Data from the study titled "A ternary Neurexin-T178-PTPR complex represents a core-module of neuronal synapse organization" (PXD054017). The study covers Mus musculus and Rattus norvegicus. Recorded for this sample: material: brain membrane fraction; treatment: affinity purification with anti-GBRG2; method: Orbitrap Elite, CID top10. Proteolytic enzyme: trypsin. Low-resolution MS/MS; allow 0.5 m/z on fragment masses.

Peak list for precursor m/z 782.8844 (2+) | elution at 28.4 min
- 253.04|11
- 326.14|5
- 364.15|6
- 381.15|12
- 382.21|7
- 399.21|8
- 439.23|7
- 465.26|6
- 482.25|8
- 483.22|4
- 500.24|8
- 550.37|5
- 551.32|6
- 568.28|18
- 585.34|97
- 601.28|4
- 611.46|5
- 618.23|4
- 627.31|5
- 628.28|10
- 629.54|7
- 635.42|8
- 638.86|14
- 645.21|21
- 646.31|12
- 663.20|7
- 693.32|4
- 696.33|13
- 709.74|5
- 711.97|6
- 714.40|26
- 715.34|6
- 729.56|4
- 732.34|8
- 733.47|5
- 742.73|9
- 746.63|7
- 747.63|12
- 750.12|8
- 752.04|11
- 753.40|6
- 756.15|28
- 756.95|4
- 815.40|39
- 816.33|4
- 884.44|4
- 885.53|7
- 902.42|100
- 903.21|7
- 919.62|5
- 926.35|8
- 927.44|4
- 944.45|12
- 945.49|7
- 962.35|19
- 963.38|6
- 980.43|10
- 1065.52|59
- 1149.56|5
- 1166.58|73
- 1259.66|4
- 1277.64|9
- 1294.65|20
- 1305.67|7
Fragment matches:
902.42 y8
585.34 y5
1166.58 y10
1065.52 y9
815.40 y7
714.40 y6
645.21 b5-H2O
1294.65 y11
962.35 b8-H2O
568.28 y5-NH3
638.86 y11-H2O^2
696.33 y6-H2O
381.15 b3-H2O
253.04 b2-H2O
980.43 b8
1277.64 y11-NH3
732.34 b6-H2O
482.25 b4-H2O
399.21 b3
500.24 b4
635.42 a5
663.20 b5
885.53 y8-NH3
1305.67 b11
711.97 y12^2
715.34 y6 isotope
733.47 b6-H2O isotope
1149.56 y10-NH3
816.33 y7 isotope
884.44 y8-H2O
Peptide call: (fo)-NKQTYSTEPNNLK - uncertain, 60% or NK(fo)QTYSTEPNNLK - outside chance, 25%
Measured neutral mass: 1563.754 Da